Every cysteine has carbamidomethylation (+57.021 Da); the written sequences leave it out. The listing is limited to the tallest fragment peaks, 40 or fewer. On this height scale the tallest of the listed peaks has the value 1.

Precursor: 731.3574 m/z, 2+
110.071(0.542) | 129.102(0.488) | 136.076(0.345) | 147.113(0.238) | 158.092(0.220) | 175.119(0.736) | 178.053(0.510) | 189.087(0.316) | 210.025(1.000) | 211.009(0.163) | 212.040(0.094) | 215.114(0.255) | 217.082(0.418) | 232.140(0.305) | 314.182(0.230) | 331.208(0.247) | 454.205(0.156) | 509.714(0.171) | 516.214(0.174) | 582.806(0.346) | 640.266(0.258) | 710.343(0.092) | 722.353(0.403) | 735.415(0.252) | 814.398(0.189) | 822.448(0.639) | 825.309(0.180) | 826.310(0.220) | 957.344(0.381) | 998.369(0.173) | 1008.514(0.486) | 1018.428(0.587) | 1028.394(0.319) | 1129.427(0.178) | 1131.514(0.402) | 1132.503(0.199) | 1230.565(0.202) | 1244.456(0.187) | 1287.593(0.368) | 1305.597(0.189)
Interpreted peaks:
175.119	y1+ +R
232.140	y2+ +G
331.208	y3+ +V
735.415	y7+
822.448	y8+ +S
1008.514	y10+ +GE
582.806	y11++ +R
454.205	b4+
640.266	b6+ +GE
1018.428	b10+
509.714	b10++
1131.514	b11+ +I
1230.565	b12+ +V
1287.593	b13+ +G
158.092	y1-NH3+
215.114	y2-NH3+
314.182	y3-NH3+
722.353	p-H2O++
189.087	ES-CO internal
217.082	ES internal
136.076	imm Y
Suggested sequence: (-17.03)-QGERGESGYAIVGR, probability 0.99
Mods: cyclisation to pyroglutamate on the N-terminus
Theoretical neutral mass: 1460.7008 Da
Mass error: -0.4 ppm
Explained intensity: 57%
Cleavages seen: 8 of 13
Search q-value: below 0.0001
From protein: Viking, isoform A (vkg, Q9VMV5)
Residues: 1338-1351
Protein's organism: Drosophila melanogaster
Stretches of unproven order: Q1-E3, G5-E6, G8-A10

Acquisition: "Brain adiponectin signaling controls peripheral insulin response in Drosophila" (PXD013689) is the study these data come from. Organism of origin: Drosophila melanogaster. Conditions of this sample: material: whole larvae lysate; extract: anti-Myc immunoprecipitation. Digestion was done with trypsin. Instrument = Q Exactive.